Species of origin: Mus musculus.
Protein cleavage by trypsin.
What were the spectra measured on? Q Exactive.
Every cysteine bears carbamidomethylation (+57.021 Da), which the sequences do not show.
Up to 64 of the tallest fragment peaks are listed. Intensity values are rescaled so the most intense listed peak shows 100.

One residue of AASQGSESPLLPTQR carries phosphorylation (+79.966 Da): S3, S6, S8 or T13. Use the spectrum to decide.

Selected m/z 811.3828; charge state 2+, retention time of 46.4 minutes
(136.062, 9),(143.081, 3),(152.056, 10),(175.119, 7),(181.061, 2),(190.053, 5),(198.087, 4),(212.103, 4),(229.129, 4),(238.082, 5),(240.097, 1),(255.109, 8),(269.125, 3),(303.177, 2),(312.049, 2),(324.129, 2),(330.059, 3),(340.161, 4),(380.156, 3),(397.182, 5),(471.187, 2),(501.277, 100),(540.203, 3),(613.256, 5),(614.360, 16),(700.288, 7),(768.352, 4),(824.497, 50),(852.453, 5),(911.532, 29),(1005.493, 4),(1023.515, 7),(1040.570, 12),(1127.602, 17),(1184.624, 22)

A fit to y10 at 1127.602 and y11 at 1184.624 is obtained with S3 and not with S6. Placement on S3 fits y8 at 911.532, y10 at 1127.602 and y11 at 1184.624; placement on S8 does not. Placement on S3 fits y4 at 501.277, y7 at 824.497 and y8 at 911.532; placement on T13 does not. Assigned site S3: AAS[Phospho]QGSESPLLPTQR.

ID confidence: very strong
Annotation: b2 = 143.081 | y1 = 175.119 | b3-H3PO4 = 212.103 | y2 = 303.177 | b4-H3PO4 = 340.161 | b5-H3PO4 = 397.182 | y4 = 501.277 | b7-H3PO4 = 613.256 | y5 = 614.360 | b8-H3PO4 = 700.288 | y7 = 824.497 | y8 = 911.532 | b11-H3PO4 = 1023.515 | y9 = 1040.570 | y10 = 1127.602 | y11 = 1184.624